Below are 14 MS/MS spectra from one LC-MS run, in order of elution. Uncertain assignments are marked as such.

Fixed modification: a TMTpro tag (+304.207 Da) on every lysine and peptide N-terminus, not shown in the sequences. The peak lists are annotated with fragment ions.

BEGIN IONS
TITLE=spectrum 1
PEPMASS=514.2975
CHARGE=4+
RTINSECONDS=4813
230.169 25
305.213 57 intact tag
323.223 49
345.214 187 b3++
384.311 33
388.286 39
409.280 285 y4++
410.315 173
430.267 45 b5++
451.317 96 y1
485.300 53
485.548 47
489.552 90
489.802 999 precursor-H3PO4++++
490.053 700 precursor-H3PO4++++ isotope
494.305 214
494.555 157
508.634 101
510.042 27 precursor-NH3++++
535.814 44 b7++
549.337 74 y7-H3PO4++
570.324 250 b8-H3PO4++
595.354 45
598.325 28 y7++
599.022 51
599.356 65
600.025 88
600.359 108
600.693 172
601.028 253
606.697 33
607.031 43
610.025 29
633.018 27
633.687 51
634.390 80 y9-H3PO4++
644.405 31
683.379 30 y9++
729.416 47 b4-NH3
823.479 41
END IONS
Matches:
1. RLDGLPNS(+79.97)PIRK (70%)

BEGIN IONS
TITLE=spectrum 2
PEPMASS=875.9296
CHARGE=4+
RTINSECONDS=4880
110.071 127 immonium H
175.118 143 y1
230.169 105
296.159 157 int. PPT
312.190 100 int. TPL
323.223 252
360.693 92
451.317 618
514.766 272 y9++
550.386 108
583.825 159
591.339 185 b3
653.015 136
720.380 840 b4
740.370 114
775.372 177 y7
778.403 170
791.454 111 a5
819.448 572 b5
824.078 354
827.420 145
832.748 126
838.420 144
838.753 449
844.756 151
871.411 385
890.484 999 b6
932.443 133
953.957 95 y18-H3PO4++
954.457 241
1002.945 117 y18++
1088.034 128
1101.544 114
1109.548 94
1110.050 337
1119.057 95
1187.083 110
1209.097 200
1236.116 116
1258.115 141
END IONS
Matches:
1. GTQEVAPPTPLTPTSHTANTS(+79.97)PRPVSGMER (60%)
2. GTQEVAPPTPLTPTS(+79.97)HTANTSPRPVSGMER (10%)
3. GTQEVAPPTPLTPT(+79.97)SHTANTSPRPVSGMER (5%)
4. GTQEVAPPTPLTPTSHT(+79.97)ANTSPRPVSGMER (5%)
The peaks do not settle the modification site.

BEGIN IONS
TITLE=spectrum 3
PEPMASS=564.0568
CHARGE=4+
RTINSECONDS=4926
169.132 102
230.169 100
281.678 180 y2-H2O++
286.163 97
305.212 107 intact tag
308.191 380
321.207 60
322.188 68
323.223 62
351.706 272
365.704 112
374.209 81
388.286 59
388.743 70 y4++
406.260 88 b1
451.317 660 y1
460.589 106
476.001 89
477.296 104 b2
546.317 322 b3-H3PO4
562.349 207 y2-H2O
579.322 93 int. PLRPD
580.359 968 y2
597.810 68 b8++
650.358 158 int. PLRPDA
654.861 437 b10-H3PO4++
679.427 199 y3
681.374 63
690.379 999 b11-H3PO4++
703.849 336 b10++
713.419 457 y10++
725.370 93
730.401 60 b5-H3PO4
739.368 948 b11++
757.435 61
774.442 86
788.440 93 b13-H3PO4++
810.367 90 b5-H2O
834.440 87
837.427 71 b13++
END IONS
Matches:
1. TAS(+79.97)PSPLRPDAPVEK (95%)

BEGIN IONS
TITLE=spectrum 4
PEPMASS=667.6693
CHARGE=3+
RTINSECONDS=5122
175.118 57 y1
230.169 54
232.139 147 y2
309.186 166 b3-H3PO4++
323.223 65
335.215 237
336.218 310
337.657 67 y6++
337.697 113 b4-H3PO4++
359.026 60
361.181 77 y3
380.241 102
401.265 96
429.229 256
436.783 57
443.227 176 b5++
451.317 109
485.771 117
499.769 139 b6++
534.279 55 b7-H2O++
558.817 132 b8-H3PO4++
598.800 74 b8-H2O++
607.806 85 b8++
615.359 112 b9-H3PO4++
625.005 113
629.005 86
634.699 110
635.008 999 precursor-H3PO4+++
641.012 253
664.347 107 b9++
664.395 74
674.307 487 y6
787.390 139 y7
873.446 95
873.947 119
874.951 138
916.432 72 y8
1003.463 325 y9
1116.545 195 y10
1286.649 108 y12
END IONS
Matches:
1. RSS(+79.97)GLISELPSEEGR (70%)
2. RS(+79.97)SGLISELPSEEGR (30%)
The peaks do not settle the modification site.

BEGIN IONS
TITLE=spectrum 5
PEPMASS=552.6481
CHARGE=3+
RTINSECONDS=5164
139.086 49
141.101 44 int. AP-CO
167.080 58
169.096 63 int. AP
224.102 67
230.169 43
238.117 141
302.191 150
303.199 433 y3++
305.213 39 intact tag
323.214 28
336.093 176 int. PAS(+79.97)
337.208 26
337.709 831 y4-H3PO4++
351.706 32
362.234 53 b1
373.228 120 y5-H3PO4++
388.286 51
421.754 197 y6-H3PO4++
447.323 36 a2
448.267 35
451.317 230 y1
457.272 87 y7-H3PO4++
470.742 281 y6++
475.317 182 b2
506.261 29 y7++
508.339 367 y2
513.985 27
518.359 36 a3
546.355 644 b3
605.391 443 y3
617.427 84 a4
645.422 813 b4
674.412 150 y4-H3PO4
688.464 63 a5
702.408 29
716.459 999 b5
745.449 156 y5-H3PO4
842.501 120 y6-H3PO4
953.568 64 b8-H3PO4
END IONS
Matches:
1. GLAVAPAS(+79.97)PGK (99%)

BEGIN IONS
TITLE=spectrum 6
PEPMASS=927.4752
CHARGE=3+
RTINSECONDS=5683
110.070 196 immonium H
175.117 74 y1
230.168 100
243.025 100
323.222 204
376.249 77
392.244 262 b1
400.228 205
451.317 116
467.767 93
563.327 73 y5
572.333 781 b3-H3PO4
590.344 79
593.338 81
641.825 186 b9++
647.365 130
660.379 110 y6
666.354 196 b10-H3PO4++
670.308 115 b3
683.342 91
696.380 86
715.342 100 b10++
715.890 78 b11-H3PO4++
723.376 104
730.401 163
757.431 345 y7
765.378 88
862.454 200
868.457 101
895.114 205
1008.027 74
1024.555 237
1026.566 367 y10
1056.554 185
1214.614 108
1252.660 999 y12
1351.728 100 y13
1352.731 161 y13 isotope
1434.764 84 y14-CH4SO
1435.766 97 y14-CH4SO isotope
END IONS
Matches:
1. SPT(+79.97)PPPALHM(+15.99)VPEPTAPPPPPPR (85%)

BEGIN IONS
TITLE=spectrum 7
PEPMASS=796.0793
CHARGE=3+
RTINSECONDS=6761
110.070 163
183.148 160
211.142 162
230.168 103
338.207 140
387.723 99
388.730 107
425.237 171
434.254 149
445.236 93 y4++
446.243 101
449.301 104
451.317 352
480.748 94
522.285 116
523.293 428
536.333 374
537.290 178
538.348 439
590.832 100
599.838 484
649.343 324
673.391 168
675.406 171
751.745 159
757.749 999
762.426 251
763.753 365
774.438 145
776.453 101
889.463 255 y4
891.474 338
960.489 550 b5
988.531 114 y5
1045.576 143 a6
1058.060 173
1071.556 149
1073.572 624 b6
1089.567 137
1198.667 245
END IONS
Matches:
1. IT(+79.97)VFDIPEVVWT(+79.97)AK (40%)

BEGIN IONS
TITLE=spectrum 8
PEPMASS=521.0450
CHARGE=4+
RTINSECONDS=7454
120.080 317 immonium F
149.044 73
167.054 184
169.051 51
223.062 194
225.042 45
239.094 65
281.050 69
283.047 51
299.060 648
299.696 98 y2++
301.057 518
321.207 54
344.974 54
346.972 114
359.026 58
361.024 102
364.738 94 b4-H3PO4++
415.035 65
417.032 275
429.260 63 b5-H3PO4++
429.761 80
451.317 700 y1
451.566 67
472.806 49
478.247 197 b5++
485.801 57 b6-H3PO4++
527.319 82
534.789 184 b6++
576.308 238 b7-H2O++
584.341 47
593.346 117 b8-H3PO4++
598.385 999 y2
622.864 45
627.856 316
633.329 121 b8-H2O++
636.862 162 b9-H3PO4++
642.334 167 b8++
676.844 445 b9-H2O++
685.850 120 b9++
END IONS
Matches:
1. RVS(+79.97)VELTNSLFK (90%)

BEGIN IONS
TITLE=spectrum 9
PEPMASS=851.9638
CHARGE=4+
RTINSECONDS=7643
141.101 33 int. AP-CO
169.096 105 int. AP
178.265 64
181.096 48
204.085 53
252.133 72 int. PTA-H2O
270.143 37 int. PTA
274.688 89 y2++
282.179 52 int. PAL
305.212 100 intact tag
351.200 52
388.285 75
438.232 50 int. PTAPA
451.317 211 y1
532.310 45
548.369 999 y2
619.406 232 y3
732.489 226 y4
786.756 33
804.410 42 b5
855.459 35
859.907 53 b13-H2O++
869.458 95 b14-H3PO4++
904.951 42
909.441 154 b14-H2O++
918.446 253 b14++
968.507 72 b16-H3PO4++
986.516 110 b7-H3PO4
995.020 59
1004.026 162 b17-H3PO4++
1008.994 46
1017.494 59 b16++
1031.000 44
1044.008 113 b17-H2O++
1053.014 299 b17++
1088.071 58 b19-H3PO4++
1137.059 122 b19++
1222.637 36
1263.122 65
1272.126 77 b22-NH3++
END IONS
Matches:
1. QEGGQIS(+79.97)PNRPTSVPTAPALSSIIAPK (80%)

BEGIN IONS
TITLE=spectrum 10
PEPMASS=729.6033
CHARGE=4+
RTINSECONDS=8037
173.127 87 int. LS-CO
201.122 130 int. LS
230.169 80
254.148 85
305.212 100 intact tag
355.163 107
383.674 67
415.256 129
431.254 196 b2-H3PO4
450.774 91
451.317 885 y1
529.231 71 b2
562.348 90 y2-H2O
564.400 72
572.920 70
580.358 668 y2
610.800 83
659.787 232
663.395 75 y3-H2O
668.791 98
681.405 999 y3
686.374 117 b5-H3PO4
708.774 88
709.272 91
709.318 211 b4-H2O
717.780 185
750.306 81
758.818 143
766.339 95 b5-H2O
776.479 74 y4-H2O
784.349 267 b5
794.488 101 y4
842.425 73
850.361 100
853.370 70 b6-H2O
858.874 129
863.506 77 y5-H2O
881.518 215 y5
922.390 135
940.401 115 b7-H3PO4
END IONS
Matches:
1. GS(+79.97)PTGSS(+79.97)PNNASELSLASLTEK (55%)
2. GS(+79.97)PTGS(+79.97)SPNNASELSLASLTEK (25%)
3. GS(+79.97)PT(+79.97)GSSPNNASELSLASLTEK (10%)
The peaks do not settle the modification site.

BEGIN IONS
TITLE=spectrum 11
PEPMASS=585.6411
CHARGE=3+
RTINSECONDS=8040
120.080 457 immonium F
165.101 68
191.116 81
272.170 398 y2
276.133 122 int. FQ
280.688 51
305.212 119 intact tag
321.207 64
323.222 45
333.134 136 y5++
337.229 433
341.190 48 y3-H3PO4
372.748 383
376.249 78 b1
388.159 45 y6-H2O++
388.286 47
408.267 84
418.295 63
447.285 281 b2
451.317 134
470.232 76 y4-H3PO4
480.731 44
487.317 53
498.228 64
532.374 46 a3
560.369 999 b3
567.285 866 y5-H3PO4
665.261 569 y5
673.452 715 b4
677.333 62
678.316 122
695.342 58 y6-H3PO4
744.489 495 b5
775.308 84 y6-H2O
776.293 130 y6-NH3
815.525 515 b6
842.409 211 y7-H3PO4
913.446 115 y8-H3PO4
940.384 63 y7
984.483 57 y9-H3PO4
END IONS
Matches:
1. AALLAAFQPES(+79.97)PR (99%)

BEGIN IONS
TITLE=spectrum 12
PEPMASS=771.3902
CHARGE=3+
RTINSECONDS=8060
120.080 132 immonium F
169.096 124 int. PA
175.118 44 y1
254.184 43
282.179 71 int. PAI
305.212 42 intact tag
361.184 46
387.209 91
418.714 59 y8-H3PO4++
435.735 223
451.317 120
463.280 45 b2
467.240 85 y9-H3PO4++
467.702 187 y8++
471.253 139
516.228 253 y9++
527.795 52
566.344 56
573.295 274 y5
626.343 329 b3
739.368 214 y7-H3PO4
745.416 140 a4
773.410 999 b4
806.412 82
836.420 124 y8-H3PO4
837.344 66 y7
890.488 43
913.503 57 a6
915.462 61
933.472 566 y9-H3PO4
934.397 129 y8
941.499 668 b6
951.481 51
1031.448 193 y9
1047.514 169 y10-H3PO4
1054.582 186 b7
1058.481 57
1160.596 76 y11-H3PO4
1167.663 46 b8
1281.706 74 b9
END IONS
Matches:
1. GTYFPAILNPPPS(+79.97)PATER (98%)

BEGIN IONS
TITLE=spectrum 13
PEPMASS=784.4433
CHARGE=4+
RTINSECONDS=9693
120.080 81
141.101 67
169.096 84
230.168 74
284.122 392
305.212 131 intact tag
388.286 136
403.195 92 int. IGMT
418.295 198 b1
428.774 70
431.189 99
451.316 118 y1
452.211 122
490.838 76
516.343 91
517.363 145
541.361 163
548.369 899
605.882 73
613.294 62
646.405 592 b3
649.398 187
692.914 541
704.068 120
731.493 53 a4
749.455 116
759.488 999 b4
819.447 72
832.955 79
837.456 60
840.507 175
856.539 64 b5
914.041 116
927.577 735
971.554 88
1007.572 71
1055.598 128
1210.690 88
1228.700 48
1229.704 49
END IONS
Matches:
1. IDIIPN(+0.98)PQERTLTLVDTGIGMTK (70%)
2. IDIIPNPQ(+0.98)ERTLTLVDTGIGMTK (5%)

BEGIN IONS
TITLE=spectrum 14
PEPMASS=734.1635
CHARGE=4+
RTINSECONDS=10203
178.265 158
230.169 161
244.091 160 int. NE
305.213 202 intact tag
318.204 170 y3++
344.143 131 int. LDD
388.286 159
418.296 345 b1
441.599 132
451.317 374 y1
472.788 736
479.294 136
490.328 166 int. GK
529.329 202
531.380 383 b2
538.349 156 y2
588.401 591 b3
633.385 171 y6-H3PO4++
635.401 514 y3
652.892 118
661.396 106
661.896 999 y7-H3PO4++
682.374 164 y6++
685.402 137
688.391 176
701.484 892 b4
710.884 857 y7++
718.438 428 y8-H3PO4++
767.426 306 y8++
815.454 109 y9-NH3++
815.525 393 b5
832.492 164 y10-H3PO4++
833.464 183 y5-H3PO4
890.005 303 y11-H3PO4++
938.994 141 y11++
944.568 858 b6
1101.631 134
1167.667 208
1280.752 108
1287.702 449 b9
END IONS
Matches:
1. LLGLNELDDLLGKES(+79.97)PSK (95%)

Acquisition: Sample details: fraction: 7. Proteins were digested with trypsin. Note that fragmentation was by HCD.